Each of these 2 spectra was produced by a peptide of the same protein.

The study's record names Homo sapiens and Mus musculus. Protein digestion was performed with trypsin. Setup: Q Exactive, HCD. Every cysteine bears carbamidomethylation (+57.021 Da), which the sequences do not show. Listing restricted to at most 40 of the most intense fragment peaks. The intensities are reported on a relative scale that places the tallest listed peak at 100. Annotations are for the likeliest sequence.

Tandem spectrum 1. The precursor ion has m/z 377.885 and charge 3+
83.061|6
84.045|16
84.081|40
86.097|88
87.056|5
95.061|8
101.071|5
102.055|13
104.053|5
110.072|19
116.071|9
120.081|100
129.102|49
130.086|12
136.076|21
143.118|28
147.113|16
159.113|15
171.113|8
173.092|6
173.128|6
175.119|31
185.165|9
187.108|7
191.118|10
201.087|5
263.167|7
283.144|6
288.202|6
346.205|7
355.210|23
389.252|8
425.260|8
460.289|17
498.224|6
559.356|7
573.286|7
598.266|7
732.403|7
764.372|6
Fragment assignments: 86.097 = immonium L/I | 84.081 = immonium K-NH3 | 175.119 = y1 | 460.289 = y4 | 84.045 = immonium E-H2O | 102.055 = immonium E | 389.252 = y3 | 559.356 = y5 | 573.286 = b5 | 288.202 = y2
Shortlist:
1. KEDTVVATLR (almost certain, 99%)

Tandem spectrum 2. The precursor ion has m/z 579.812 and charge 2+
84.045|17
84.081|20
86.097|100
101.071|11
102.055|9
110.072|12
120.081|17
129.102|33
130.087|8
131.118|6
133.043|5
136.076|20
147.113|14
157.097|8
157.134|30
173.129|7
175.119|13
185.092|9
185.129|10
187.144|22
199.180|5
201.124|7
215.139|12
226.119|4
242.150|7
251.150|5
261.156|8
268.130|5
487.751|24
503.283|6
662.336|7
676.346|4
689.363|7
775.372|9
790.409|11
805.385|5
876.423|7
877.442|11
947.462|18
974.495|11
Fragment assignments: 86.097 = immonium L/I | 129.102 = y1-H2O | 157.134 = a2 | 487.751 = y8^2+ | 84.081 = immonium K-NH3 | 84.045 = immonium E-H2O | 147.113 = y1 | 790.409 = y6 | 974.495 = y8 | 877.442 = y7 | 185.129 = b2 | 185.092 = int(PS) | 102.055 = immonium E | 157.097 = int(PS-CO) | 130.087 = y1-NH3 | 261.156 = y2 | 689.363 = y5 | 503.283 = y4
Shortlist:
1. ALPSTWIENK (almost certain, 99%)

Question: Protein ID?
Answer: Proto-oncogene tyrosine-protein kinase receptor Ret (RET, P07949, Homo sapiens).

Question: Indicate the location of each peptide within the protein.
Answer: KEDTVVATLR (288-297), ALPSTWIENK (1051-1060).

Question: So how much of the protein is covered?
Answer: Covered residues: 20/1114 (2%).